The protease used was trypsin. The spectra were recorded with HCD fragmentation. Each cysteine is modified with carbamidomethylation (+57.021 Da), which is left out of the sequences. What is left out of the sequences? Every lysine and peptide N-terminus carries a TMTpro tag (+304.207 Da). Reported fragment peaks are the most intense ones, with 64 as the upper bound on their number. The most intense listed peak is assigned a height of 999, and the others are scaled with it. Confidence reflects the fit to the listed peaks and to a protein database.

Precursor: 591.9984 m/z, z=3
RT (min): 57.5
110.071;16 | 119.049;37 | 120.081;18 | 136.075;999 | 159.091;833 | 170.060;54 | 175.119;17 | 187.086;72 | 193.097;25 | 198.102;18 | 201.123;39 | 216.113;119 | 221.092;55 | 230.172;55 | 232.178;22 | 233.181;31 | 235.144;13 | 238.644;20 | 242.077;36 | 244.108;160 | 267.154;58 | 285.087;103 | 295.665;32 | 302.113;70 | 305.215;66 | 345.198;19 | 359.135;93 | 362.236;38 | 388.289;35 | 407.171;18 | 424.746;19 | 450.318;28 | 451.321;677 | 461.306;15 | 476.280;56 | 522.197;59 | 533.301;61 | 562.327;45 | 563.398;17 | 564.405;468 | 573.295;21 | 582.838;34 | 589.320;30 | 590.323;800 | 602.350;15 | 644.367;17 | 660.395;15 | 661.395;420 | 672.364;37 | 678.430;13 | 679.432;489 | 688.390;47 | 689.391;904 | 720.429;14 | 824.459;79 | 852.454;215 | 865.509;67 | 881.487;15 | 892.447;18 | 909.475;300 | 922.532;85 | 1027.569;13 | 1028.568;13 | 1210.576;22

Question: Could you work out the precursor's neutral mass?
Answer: The expression (m/z − 1.00728) × 3 evaluates to 1772.973 Da.

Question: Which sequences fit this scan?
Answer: GNGGVYGWDLK, very high

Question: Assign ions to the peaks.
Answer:
- 136.075: imm. Y
- 159.091: imm. W
- 193.097: internal-YG-CO
- 216.113: internal-GW-CO
- 221.092: internal-YG
- 244.108: internal-GW
- 302.113: internal-WD
- 305.215: intact tag
- 359.135: internal-GWD
- 362.236: b(1)
- 407.171: internal-YGW
- 424.746: y(4)-NH3^2
- 451.321: y(1)
- 476.280: b(2)
- 522.197: internal-YGWD
- 533.301: b(3)
- 562.327: a(4)
- 564.405: y(2)
- 573.295: b(4)-NH3
- 590.323: b(4)
- 661.395: a(5)
- 672.364: b(5)-NH3
- 679.432: y(3)
- 689.391: b(5)
- 824.459: a(6)
- 852.454: b(6)
- 865.509: y(4)
- 892.447: b(7)-NH3
- 909.475: b(7)
- 922.532: y(5)
- 1210.576: b(9)

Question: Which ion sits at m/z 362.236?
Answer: For m/z 362.236, the assignment is b(1): the first residue (G), charge 1+.

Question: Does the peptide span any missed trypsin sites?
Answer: No site was missed.

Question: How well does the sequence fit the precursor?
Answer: Calculated m/z: 591.9975; error: +1.5 ppm.

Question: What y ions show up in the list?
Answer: y1, y2, y3, y4 and y5.